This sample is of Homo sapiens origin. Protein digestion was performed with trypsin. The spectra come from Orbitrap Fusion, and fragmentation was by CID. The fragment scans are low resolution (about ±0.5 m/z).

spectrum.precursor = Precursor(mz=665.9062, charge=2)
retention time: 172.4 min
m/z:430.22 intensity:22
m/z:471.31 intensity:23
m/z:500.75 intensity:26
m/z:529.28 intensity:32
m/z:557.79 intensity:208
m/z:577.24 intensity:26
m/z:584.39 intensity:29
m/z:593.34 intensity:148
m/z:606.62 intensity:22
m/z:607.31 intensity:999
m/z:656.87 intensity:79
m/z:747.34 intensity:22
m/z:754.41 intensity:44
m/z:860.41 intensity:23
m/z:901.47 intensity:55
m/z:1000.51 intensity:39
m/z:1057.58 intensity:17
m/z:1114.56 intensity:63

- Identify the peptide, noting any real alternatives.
  (tmt)-GAIIGLM(ox)VGGVV, probable

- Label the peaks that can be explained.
  p-H2O++ at 656.87, b10 at 1114.56, b7 at 901.47, b6 at 754.41, b8 at 1000.51, b4 at 584.39, y6 at 577.24, y9 at 860.41, b3 at 471.31, y8 at 747.34, y5 at 430.22, b9 at 1057.58

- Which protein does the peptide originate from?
  Amyloid-beta precursor protein (APP, P05067), residues 700 to 711.

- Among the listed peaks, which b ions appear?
  b3, b4, b6, b7, b8, b9 and b10.

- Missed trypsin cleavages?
  No.